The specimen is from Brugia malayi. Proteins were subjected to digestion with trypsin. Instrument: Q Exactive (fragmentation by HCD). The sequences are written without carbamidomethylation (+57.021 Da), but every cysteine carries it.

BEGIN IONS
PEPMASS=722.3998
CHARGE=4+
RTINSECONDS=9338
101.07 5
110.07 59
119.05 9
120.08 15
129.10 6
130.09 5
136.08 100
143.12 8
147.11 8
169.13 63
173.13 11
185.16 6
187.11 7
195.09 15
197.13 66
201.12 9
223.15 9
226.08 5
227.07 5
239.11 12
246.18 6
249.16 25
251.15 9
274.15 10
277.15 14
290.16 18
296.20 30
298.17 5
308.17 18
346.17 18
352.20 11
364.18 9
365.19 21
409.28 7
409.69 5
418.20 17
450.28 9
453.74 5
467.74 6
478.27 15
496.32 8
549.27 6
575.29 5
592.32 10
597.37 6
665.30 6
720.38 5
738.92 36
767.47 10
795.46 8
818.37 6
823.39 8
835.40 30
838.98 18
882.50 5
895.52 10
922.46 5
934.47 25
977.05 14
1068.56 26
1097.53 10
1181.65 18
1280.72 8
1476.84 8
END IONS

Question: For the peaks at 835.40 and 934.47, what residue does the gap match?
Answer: With a residue mass of 99.07, valine (V) matches the gap of 99.07.

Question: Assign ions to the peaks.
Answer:
147.11,y1
246.18,y2
496.32,y4
597.37,y5
767.47,y7
882.50,y8
1068.56,y10
1181.65,y11
1280.72,y12
1476.84,y14
738.92,y14(2+)
795.46,y15(2+)
838.98,y16(2+)
895.52,y17(2+)
977.05,y18(2+)
308.17,b3
365.19,b4
478.27,b5
592.32,b6
720.38,b7
835.40,b8
418.20,b8(2+)
934.47,b9
467.74,b9(2+)
1097.53,b10
549.27,b10(2+)
129.10,y1-H2O
130.09,y1-NH3
290.16,b3-H2O
575.29,b6-NH3
818.37,b8-NH3
409.69,b8-NH3(2+)
143.12,a2
450.28,a5
169.13,PV-CO internal
173.13,LS-CO internal
195.09,HG internal
197.13,PV internal
201.12,LS internal
223.15,LH-CO internal
239.11,TH internal
249.16,YL-CO internal
251.15,LH internal
277.15,YL internal
296.20,PVV internal
298.17,SLP internal
346.17,YLS-H2O internal
352.20,ITH internal
364.18,YLS internal
409.28,LPVV internal
101.07,immonium Q
110.07,immonium H
136.08,immonium Y

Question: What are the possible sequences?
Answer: GLHGINQDVYLSLPVVLGEN[Deamidated]GITHIVK
Reliability: near certain

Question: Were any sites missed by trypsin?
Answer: There are none.

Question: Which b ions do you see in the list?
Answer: b3, b4, b5, b6, b7, b8, b9 and b10.

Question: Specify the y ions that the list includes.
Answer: y1, y2, y4, y5, y7, y8, y10, y11, y12, y14, y15, y16, y17 and y18.